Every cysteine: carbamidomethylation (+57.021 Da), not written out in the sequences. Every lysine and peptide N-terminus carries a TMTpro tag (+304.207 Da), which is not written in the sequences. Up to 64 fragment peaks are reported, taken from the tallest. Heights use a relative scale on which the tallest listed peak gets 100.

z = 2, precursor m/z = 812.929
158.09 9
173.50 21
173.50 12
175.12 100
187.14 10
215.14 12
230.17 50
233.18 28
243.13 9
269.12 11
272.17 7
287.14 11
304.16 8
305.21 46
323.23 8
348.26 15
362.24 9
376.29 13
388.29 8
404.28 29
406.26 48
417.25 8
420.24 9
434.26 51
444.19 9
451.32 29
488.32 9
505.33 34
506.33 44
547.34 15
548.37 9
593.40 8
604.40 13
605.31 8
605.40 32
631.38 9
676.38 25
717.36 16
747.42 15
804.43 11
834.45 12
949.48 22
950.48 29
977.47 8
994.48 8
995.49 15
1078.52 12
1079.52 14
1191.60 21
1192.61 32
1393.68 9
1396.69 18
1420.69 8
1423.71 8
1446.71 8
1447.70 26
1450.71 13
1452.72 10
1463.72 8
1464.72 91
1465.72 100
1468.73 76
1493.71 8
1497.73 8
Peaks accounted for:
  158.09 y1-NH3
  175.12 y1
  287.14 y2-NH3
  304.16 y2
  305.21 tag ion
  406.26 a1
  417.25 y3
  434.26 b1
  547.34 b2
  631.38 y5
  676.38 b3
  747.42 b4
  834.45 b5
  949.48 y8
  994.48 b6
  1078.52 y9
  1079.52 y9 M+1
  1191.60 y10
Best hit: EIEASCITIER
How sure: 99%
Theoretical neutral mass: 1623.8463 Da
Explained intensity: 31%
From protein: Ephrin type-A receptor 5 (Epha5, P54757)
Protein positions: 671-681
Species: Rattus norvegicus
Neutral mass: 1623.843 Da
Stretches of unproven order: I7-T8

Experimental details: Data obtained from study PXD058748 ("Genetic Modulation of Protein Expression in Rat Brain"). Sampled organism(s): Rattus norvegicus. Sample conditions: material: whole brain. The protease here was trypsin. MS/MS on Orbitrap Fusion, fragmentation by HCD.